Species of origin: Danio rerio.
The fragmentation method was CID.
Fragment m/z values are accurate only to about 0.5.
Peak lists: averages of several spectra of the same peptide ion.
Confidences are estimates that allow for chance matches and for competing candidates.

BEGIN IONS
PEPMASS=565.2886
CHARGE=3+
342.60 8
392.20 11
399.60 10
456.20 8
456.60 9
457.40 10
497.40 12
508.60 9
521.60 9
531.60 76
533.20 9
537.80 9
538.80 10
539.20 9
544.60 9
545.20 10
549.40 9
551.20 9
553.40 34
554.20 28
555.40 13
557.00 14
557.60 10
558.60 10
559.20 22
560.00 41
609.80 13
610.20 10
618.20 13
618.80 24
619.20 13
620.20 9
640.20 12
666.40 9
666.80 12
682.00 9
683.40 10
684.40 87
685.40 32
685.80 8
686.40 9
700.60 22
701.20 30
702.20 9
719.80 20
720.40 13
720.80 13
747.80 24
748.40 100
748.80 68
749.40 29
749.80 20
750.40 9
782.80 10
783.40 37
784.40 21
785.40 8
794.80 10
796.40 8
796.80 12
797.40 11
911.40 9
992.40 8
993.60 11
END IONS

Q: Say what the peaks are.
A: {"553.40": "y4", "684.40": "y5", "783.40": "y6", "993.60": "y8", "618.80": "y10^2", "719.80": "y12^2", "748.40": "y13^2", "531.60": "y14^3", "701.20": "b7", "911.40": "b9", "456.20": "b9^2", "666.40": "y5-H2O", "685.40": "y5 13C", "702.20": "b7 13C", "784.40": "y6 13C"}

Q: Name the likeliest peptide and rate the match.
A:
  TPGAMENPLVMHQLR, 0.99